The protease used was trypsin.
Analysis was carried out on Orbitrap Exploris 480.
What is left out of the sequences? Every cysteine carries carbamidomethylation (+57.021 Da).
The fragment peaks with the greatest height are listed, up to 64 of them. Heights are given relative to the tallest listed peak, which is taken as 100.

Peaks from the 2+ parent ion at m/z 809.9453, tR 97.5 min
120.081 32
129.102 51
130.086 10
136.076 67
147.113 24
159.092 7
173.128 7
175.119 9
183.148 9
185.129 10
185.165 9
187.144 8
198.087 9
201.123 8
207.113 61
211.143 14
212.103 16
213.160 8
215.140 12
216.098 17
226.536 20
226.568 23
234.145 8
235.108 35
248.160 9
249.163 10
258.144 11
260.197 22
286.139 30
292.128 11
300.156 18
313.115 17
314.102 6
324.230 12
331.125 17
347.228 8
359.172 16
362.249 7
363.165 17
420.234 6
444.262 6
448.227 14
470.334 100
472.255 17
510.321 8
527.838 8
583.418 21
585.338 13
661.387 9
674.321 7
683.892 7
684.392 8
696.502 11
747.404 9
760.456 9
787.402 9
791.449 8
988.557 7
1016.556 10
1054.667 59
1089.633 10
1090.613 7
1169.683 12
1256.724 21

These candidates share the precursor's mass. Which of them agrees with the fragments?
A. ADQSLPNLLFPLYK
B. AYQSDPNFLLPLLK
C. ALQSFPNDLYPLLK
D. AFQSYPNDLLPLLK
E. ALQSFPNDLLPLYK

Answer: B
Matched b and y ions: 1 for A, 11 for B, 4 for C, 5 for D and 2 for E.

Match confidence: secure
Peaks accounted for:
mz,ion
120.081,Imm-F
129.102,y1-H2O
130.086,y1-NH3
136.076,Imm-Y
147.113,y1
183.148,int. LP-CO
198.087,int. QS-H2O
207.113,a2
211.143,int. LP
212.103,int. PN
216.098,int. QS
235.108,b2
260.197,y2
292.128,int. YQ
313.115,int. QSD-H2O
324.230,int. LLP
331.125,int. QSD
359.172,int. PNF
363.165,b3
470.334,y4
472.255,int. PNFL
527.838,y9²⁺
583.418,y5
585.338,int. PNFLL
683.892,y12-H2O²⁺
684.392,y12-H2O²⁺ 13C
696.502,y6
1054.667,y9
1169.683,y10
1256.724,y11